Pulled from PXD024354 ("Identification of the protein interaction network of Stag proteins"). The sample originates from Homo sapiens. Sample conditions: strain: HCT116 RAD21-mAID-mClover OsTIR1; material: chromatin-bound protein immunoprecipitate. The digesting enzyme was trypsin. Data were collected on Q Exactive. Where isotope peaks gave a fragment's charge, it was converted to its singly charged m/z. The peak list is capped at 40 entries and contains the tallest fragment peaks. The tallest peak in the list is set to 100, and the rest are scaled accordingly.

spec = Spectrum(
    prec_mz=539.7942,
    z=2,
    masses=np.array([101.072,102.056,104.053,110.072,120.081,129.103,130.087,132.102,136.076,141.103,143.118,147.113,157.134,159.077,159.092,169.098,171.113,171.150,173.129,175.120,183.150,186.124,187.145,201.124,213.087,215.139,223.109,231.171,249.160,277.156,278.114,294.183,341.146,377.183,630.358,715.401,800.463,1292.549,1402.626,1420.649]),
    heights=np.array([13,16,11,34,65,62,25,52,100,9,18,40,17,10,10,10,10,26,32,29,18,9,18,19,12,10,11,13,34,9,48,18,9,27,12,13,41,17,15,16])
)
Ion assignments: immonium E = 102.06; y(1) = 132.10; immonium Y = 136.08; y(2) = 231.17; b(2) = 278.11; b(3) = 377.18
ID: YNVLGAETVL
ID confidence: possible